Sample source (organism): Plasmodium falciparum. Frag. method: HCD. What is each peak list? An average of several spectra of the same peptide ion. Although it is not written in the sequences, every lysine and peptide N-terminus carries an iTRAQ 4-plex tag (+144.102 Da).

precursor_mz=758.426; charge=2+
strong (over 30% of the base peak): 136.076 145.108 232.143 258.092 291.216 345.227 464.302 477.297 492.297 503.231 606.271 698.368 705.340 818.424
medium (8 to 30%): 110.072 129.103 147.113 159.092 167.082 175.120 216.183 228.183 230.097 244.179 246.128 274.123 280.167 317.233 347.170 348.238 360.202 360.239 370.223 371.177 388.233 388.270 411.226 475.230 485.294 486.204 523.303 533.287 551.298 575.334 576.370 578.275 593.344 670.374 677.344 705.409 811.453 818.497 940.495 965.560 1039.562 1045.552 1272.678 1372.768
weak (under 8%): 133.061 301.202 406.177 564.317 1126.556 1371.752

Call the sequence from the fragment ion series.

The precursor's neutral mass is 1514.837 Da, given m/z 758.426 and charge 2+.

In the y series, reading runs from the C-terminus and begins at water plus a proton (19.018):
y1 291.216: +272.198 = K(+144.10)
y2 477.297: +186.081 = W
y3 576.370: +99.073 = V
y4 705.409: +129.039 = E
y5 818.497: +113.088 = L/I
y6 965.560: +147.063 = F
y? 1272.678: +307.118 = a stretch of undetermined residues
Beyond the last y ion, up to the whole peptide (MH+): 243.17 = V with the terminal +144.10

We read the b series from the N-terminus, starting from a proton (1.007):
b1 244.179: +243.172 = V with the terminal +144.10
b2 301.202: +57.023 = G
b3 388.233: +87.031 = S
b4 551.298: +163.065 = Y
b5 698.368: +147.070 = F
b6 811.453: +113.085 = L/I
b7 940.495: +129.042 = E
b8 1039.562: +99.067 = V
Gap between the last b ion and the whole peptide (MH+, less water): 458.27 = a gap, perhaps K(+144.10) + W

Matched to VGSYFIEVWK, 1514.838 Da calc. The mass differences alone cannot distinguish L from I.

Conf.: 99%
What each peak is:
| m/z | ion |
|---|---|
| 136.08 | imm(Y) |
| 145.11 | whole tag |
| 159.09 | imm(W) |
| 216.18 | a1 |
| 244.18 | b1 |
| 291.22 | y1 |
| 301.20 | b2 |
| 360.24 | a3 |
| 370.22 | b3-H2O |
| 388.23 | b3 |
| 477.30 | y2 |
| 523.30 | a4 |
| 533.29 | b4-H2O |
| 551.30 | b4 |
| 576.37 | y3 |
| 670.37 | a5 |
| 698.37 | b5 |
| 705.41 | y4 |
| 811.45 | b6 |
| 818.50 | y5 |
| 940.50 | b7 |
| 965.56 | y6 |
| 1039.56 | b8 |
| 1272.68 | y9 |